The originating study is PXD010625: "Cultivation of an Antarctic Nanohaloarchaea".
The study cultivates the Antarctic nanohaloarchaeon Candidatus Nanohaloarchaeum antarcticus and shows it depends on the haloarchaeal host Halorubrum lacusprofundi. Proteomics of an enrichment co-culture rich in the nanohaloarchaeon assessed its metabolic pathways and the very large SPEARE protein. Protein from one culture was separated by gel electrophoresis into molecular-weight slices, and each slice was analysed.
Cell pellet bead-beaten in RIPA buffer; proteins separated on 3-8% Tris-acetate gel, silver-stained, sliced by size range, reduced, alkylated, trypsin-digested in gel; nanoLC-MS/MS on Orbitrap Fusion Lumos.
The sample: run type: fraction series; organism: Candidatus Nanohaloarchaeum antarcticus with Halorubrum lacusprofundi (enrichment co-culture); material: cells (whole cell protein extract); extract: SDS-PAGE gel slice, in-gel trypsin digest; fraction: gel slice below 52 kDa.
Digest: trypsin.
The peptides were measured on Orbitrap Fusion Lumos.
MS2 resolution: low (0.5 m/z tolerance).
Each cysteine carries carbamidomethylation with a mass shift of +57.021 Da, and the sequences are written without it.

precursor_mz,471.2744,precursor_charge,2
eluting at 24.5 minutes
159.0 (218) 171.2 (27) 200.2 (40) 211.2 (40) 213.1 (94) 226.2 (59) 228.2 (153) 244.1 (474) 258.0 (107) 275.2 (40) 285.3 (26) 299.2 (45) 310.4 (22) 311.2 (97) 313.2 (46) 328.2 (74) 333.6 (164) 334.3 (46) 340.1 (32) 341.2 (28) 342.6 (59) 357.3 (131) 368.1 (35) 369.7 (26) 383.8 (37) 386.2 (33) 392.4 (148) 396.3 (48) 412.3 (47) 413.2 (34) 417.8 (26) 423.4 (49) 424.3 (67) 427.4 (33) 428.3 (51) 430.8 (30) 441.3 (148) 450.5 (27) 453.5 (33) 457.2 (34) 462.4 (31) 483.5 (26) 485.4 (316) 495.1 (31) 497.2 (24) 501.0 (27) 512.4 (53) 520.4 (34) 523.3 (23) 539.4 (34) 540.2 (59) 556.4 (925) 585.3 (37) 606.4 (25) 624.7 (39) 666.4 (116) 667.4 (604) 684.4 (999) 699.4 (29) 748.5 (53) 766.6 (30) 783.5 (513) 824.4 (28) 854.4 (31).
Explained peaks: [(244.1, "y_2"), (357.3, "y_3"), (428.3, "y_4"), (485.4, "y_5"), (556.4, "y_6"), (684.4, "y_7"), (783.5, "y_8"), (392.4, "y_8²⁺"), (159.0, "b_2"), (258.0, "b_3"), (386.2, "b_4"), (457.2, "b_5"), (585.3, "b_7"), (226.2, "y_2-H2O"), (666.4, "y_7-H2O"), (667.4, "y_7-NH3"), (368.1, "b_4-H2O"), (497.2, "b_6-NH3")]
Proposed peptides:
1. SAVQAGALPK (very high)
Elemental formula: C41H72N12O13 | Calculated mass: 940.5342 Da | Mass error: +0.1 ppm | Cleavages seen: 7 of 9 | Neutral mass: 940.534 Da | Residues the ladder does not order: S1-A2, P9-K10